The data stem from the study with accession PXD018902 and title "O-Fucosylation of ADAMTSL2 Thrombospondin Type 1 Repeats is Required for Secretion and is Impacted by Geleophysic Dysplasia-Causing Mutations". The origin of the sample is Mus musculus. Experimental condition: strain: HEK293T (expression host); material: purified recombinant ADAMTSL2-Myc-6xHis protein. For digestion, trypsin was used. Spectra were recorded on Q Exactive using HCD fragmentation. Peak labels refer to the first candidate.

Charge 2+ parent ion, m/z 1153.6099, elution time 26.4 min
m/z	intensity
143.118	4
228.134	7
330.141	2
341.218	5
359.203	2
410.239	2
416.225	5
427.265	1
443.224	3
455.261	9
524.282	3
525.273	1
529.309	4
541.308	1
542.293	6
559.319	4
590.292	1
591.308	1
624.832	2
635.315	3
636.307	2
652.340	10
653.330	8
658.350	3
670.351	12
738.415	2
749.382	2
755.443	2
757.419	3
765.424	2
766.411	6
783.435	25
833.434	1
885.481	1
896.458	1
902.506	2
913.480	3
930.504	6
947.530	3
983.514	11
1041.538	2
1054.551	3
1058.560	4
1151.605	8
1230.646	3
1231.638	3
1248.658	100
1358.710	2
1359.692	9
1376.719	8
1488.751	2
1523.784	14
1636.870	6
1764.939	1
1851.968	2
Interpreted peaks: {"y3": 359.203, "y4": 416.225, "y5": 529.309, "y6": 658.350, "y7": 757.419, "y9": 983.514, "y10": 1054.551, "y11": 1151.605, "y12": 1248.658, "y12 2+": 624.832, "y13": 1376.719, "y14": 1523.784, "y15": 1636.870, "y16": 1764.939, "y17": 1851.968, "b2": 228.134, "b3": 341.218, "b4": 455.261, "b5": 542.293, "b6": 670.351, "b7": 783.435, "b8": 930.504, "b9": 1058.560, "y12-H2O": 1230.646, "y12-NH3": 1231.638, "y13-H2O": 1358.710, "y13-NH3": 1359.692, "b5-H2O": 524.282, "b6-H2O": 652.340, "b6-NH3": 653.330, "b7-H2O": 765.424, "b7-NH3": 766.411, "b8-NH3": 913.480, "b9-NH3": 1041.538, "a1": 143.118, "a4": 427.265, "a7": 755.443, "a8": 902.506, "NSQ internal": 330.141, "LNSQ internal": 443.224}
Call: [+57.0215]-LGLNSQLFQPPAPEVELGPSR, 0.50
Neutral mass: 2305.205 Da